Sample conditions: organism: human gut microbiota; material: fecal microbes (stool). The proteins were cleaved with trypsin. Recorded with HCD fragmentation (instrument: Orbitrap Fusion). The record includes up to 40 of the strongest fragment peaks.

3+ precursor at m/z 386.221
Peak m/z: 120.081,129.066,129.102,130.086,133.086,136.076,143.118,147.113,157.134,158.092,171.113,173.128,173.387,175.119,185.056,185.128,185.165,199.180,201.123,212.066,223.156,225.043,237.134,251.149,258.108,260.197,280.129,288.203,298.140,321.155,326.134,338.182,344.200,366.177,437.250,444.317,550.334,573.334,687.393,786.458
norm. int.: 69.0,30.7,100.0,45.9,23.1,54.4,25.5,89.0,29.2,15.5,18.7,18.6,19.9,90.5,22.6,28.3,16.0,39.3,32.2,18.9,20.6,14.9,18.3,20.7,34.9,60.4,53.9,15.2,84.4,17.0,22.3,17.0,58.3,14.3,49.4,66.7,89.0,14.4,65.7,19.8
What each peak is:
ion	m/z
immonium Y	136.076
a2	143.118
y1-NH3	158.092
b2	171.113
y1	175.119
GAE internal	258.108
y2-NH3	321.155
y2	338.182
y5^2	344.200
EVH internal	366.177
y3	437.250
y4	550.334
y5	687.393
y6	786.458
What it could be:
1) LGAEVHIVYR (prob. 99%)
Molecular formula: C53H85N15O14; Matched intensity: 37%; Bond coverage: 7 of 9; Residues whose order the peaks leave open: L1-G2, A3-E4